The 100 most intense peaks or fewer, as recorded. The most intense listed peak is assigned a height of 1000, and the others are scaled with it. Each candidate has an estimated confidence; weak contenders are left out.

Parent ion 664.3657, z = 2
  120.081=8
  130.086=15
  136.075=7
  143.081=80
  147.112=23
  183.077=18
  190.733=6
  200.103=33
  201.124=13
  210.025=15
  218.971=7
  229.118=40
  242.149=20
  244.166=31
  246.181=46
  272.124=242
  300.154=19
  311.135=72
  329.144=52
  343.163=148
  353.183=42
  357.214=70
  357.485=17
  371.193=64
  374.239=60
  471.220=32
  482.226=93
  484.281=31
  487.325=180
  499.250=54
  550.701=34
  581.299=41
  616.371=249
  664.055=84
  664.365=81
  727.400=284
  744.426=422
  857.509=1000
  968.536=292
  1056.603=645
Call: (+43.01)-VEAQLQELQVK [85%]
Modified residues: carbamylation on the N-terminus; Share of listed intensity explained: 91%; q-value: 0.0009; Organism: Homo sapiens
Fragment matches:
y(1)-NH3: 130.086
b(1): 143.081
y(1): 147.112
int(AQ): 200.103
int(QL): 242.149
y(2): 246.181
b(2): 272.124
int(EAQ-H2O): 311.135
int(EAQ): 329.144
b(3): 343.163
int(LQE-H2O): 353.183
y(3)-NH3: 357.214
int(LQE): 371.193
y(3): 374.239
b(4): 471.220
y(8)-H2O^2: 484.281
y(4): 487.325
int(QLQE): 499.250
y(5): 616.371
precursor^2: 664.365
y(6)-NH3: 727.400
y(6): 744.426
y(7): 857.509
y(8)-NH3: 968.536
y(9): 1056.603

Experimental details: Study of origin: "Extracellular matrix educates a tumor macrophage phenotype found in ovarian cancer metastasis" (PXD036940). Species sampled: Homo sapiens. The study asks whether the tumor extracellular matrix directly educates tumor-associated macrophage phenotypes in ovarian cancer omental metastasis. Patient metastatic tissues were decellularized, and their ECM composition was profiled by ECM-focused proteomics; these profiles were grouped into ECM composition groups and related to disease score and immune cell counts. Monocytes were then cultured on the decellularized tissues. Recorded for this sample: clinical group: ovarian cancer metastasis; extract: ECM enrichment, urea solubilization, trypsin digest. Protease for the digest: trypsin. The mass spectrometer used for acquisition was Q Exactive.